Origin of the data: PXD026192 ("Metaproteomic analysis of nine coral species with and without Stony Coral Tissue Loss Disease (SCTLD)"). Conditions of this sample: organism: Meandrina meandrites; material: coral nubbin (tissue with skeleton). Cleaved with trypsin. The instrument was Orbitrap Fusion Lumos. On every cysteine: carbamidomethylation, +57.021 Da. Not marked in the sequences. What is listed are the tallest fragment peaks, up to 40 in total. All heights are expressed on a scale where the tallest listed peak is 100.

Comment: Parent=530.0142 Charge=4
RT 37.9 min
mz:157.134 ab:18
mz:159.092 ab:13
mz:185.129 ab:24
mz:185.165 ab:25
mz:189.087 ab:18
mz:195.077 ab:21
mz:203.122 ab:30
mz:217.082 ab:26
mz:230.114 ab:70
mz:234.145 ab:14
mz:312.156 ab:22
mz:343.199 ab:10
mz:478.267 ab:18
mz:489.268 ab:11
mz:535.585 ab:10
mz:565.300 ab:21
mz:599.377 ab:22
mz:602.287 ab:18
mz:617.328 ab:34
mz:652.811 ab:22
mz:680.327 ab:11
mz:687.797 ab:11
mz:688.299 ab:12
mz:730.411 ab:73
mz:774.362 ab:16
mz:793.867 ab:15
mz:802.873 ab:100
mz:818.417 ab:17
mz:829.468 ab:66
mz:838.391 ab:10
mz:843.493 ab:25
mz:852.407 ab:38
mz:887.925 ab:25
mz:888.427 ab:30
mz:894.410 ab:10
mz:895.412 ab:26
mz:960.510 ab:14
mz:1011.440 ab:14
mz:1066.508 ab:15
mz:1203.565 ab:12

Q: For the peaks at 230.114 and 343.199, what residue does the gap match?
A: Between the peaks lies a gap of 113.085, matching leucine or isoleucine (L/I), for which the residue mass is 113.084.

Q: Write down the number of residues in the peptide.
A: 19 residues.

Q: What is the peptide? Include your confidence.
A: TQIAVGGWTHEEKDSPFSK
Confidence: almost certain, 99%

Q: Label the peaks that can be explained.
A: [(157.134, "internal-IA-CO"), (159.092, "immonium W"), (185.129, "internal-IA"), (230.114, "b2"), (234.145, "y2"), (343.199, "b3"), (478.267, "y4"), (535.585, "y14+++"), (565.300, "y5"), (602.287, "y10++"), (652.811, "y11++"), (680.327, "y6"), (774.362, "y13++"), (793.867, "y14-H2O++"), (802.873, "y14++"), (852.407, "y15++"), (887.925, "y16++"), (888.427, "y16++ M+1"), (1066.508, "y9"), (1203.565, "y10")]

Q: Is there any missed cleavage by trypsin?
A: n = 1; after K13.